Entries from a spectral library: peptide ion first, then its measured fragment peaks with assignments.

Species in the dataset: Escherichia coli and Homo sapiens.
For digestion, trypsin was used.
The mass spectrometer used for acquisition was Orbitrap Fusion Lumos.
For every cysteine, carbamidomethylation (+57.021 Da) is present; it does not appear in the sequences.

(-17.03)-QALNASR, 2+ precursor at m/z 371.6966
155.082 (5) <a2>
175.119 (16) <y1>
183.077 (9) <b2>
228.135 (9) <internal-LN>
262.151 (78) <y2>
268.166 (10) <a3>
272.148 (45) <y5-NH3²⁺>
280.662 (25) <y5²⁺>
296.161 (27) <b3>
315.178 (1) <y3-H2O>
333.189 (75) <y3>
353.686 (1)
354.178 (20)
355.071 (34)
362.691 (41) <parent-H2O²⁺>
363.183 (100) <parent-NH3²⁺>
382.210 (7) <a4>
410.204 (50) <b4>
430.205 (31) <y4-NH3>
447.232 (48) <y4>
481.242 (89) <b5>
523.253 (2)
533.235 (2)
543.290 (22) <y5-NH3>
550.263 (2) <b6-H2O>
551.247 (9) <b6-NH3>
560.316 (2) <y5>
568.274 (8) <b6>
ID confidence: very high, 98%